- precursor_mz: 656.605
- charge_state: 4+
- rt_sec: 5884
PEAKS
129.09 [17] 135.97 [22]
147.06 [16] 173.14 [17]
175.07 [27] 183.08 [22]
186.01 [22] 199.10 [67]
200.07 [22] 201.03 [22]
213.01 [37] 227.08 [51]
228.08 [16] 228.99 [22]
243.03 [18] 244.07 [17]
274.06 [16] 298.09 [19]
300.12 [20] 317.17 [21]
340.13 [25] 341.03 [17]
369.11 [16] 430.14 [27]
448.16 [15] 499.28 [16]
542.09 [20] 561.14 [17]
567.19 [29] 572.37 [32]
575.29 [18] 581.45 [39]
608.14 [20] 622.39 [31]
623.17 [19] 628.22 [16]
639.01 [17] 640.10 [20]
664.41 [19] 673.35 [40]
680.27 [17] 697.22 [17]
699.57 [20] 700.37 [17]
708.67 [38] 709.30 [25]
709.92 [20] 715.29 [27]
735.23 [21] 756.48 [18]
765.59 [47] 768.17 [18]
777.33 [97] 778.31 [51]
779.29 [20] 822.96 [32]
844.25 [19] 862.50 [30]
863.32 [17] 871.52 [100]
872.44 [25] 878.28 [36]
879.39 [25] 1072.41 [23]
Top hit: LLLENNANPN(+0.98)LATTAGHTPLHIAAR
Match probability: 85%
Not ruled out: another sequence or form [15%]
Calculated monoisotopic mass: 2622.3878 Da
Intensity explained: 52%
Neutral mass: 2622.391 Da
Order not fixed by the main ion series: E4-N6, A7-N8, G16-H17
Fragment ions:
| m/z | ion |
|---|---|
| 175.07 | y1 |
| 317.17 | y3 |
| 430.14 | y4 |
| 567.19 | y5 |
| 680.27 | y6 |
| 777.33 | y7 |
| 878.28 | y8 |
| 1072.41 | y10 |
| 572.37 | y11^2 |
| 673.35 | y13^2 |
| 708.67 | y14^2 |
| 765.59 | y15^2 |
| 822.96 | y16^2 |
| 871.52 | y17^2 |
| 581.45 | y17^3 |
| 227.08 | b2 |
| 340.13 | b3 |
| 697.22 | b6 |
| 228.99 | y2-NH3 |
| 664.41 | y13-H2O^2 |
| 199.10 | a2 |
| 778.31 | y7 iso1 |
| 879.39 | y8 iso1 |

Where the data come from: The sample was obtained from Homo sapiens. Experimental condition: run type: fraction series; material: subcutaneous adipose tissue; fraction: gel slice 1. Cleaved with trypsin. Note that the instrument was Orbitrap Fusion Lumos. Low-resolution MS/MS; allow 0.5 m/z on fragment masses.